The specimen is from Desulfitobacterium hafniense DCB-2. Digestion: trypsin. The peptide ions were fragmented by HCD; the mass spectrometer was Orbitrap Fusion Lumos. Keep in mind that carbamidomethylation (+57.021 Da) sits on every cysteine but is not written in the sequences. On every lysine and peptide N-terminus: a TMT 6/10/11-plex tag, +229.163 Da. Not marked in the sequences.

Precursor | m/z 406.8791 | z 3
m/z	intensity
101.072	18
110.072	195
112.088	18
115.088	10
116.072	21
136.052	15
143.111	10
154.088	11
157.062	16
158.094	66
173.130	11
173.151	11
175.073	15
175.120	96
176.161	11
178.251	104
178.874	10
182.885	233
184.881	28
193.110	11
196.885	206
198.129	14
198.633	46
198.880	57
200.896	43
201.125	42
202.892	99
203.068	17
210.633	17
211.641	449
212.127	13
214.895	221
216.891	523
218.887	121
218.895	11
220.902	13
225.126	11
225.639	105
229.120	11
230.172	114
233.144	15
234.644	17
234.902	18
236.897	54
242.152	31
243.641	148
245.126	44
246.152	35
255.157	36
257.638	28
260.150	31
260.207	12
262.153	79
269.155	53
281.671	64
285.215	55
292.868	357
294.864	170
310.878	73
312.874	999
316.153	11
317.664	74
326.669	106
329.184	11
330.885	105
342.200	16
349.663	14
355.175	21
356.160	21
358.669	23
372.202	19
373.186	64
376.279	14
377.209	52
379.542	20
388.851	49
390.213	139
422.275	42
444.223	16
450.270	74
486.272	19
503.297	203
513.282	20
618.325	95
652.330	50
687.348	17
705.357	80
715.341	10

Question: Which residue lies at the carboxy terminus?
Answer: Arginine, written R.

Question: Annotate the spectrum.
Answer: 101.072: Imm-Q, 110.072: Imm-H, 112.088: Imm-R-NH3, 158.094: y1-NH3+, 175.120: y1+, 230.172: intact tag, 243.641: y4-NH3++, 245.126: y2-NH3+, 257.638: b2++, 262.153: y2+, 316.153: int. SDL, 329.184: int. LQS, 349.663: b4-H2O++, 358.669: b4++, 372.202: y3-H2O+, 373.186: y3-NH3+, 377.209: b1+, 390.213: y3+, 450.270: b2-CH4SO+, 486.272: a2+, 503.297: y4+, 618.325: y5+, 652.330: b4-CH4SO+, 687.348: y6-H2O+, 705.357: y6+

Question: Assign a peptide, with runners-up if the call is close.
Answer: M(ox)HSDLQSR - 99%

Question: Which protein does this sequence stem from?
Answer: PHP domain protein (Dhaf_2957, B8FYQ7), residues 88 to 95.